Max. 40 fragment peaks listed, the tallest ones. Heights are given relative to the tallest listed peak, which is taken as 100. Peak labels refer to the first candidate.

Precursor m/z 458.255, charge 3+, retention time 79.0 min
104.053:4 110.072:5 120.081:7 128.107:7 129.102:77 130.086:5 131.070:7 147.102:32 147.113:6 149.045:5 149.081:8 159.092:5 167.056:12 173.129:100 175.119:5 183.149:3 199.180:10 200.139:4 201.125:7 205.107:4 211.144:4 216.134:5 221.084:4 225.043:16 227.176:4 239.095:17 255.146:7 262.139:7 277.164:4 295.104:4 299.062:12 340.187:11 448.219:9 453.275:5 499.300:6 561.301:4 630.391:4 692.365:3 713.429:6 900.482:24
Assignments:
147.113,y1+
262.139,y2+
448.219,y3+
561.301,y4+
900.482,y7+
201.125,b2+
129.102,y1-H2O+
130.086,y1-NH3+
173.129,a2+
340.187,int(PLE)
159.092,immonium W
Possible identities:
* SIGSKPLEIWDK, probability 99%
Molecular formula: C63H101N15O19
Matched intensity: 54%
Bonds covered: 6 of 11
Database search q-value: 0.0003
From protein: Cilia- and flagella-associated protein 20 (CFAP20, A8IU92)
Residues: 16-27
Organism: Chlamydomonas reinhardtii
Specificity: one end was not made by the enzyme

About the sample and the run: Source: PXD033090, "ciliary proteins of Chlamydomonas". The specimen is from Chlamydomonas reinhardtii. Sample details: strain: 21gr (CC-1690, mt+); genotype: wild type; material: cilia. The digestion used trypsin. The peptide ions were fragmented by HCD; the mass spectrometer was Q Exactive HF.